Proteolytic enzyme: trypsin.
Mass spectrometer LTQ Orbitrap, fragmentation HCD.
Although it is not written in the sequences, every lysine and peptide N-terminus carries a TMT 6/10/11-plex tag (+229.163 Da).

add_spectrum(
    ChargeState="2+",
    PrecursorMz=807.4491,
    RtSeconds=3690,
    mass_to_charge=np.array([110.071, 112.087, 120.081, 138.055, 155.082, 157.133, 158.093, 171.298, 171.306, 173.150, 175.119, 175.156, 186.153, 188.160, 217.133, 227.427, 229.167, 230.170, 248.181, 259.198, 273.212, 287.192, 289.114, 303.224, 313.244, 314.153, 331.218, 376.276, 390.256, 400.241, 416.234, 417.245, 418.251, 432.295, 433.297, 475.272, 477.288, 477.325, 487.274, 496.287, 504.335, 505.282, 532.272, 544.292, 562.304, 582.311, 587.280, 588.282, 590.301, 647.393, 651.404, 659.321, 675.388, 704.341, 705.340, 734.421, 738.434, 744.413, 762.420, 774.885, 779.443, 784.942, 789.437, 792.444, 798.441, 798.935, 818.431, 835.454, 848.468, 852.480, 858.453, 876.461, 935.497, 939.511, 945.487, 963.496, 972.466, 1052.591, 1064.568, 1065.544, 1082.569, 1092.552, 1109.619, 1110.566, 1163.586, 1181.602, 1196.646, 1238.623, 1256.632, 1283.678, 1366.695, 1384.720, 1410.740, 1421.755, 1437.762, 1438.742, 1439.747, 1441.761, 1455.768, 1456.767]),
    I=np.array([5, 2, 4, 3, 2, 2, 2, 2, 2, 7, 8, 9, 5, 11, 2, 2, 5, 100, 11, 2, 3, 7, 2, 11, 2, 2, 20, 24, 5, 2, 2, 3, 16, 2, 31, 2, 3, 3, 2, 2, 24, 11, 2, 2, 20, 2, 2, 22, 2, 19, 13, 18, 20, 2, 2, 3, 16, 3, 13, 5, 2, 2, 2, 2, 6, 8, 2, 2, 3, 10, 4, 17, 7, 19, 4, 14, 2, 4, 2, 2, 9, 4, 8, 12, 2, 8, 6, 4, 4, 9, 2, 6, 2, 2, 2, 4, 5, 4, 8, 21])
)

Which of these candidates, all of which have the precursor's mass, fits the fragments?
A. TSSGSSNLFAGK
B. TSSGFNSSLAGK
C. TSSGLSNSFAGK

Option C.

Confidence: 99%
Labelled peaks:
imm. F 120.081
tag ion 230.170
int(SNS) 289.114
a1 303.224
b1 331.218
y1 376.276
a2 390.256
b2-H2O 400.241
b2 418.251
y2 433.297
a3 477.288
b3-H2O 487.274
y3 504.335
b3 505.282
b4-H2O 544.292
b4 562.304
a5 647.393
y4 651.404
b5 675.388
a6 734.421
y5 738.434
b6-H2O 744.413
b6 762.420
parent-H2O 2+ 798.441
parent-NH3 2+ 798.935
y6-NH3 835.454
a7 848.468
y6 852.480
b7-H2O 858.453
b7 876.461
a8 935.497
y7 939.511
b8-H2O 945.487
b8 963.496
y8 1052.591
a9 1082.569
b9-H2O 1092.552
y9 1109.619
b9 1110.566
b10-H2O 1163.586
b10 1181.602
y10 1196.646
b11 1238.623
y11 1283.678